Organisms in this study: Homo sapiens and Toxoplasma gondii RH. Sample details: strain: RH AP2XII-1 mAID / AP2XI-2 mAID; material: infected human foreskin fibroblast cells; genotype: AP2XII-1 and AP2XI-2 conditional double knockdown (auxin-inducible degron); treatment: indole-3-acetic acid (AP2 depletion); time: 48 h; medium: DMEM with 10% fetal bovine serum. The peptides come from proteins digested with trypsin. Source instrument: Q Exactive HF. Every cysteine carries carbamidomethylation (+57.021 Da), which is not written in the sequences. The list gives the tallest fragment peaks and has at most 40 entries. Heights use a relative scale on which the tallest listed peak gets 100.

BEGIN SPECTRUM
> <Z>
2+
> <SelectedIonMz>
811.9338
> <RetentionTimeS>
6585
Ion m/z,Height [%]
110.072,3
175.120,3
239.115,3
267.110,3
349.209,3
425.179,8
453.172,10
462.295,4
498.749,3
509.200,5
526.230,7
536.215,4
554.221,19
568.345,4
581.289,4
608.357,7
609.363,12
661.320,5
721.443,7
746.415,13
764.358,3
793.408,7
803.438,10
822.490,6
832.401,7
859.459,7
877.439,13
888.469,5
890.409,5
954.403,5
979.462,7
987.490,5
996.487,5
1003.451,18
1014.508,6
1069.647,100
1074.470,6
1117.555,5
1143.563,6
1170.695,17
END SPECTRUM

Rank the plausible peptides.
1) GEEHTPIIHFLTTK: confident

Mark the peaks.
- 110.07: imm. H
- 239.12: int. HT
- 267.11: int. EH
- 349.21: y3
- 425.18: a4
- 453.17: b4
- 462.30: y4
- 498.75: b9-H2O²⁺
- 526.23: a5
- 536.22: b5-H2O
- 554.22: b5
- 581.29: b10²⁺
- 608.36: int. PIIHF
- 609.36: y5
- 721.44: int. PIIHFL
- 746.42: y6
- 764.36: b7
- 877.44: b8
- 996.49: b9-H2O
- 1014.51: b9
- 1069.65: y9
- 1143.56: b10-H2O
- 1170.70: y10

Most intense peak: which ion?
The peak at m/z 1069.647 is assigned to y9, which represents the last 9 residues (PIIHFLTTK), charge 1+.

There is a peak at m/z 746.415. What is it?
The peak at m/z 746.415 is the ion y6, which here means the last 6 residues (HFLTTK), charge 1+.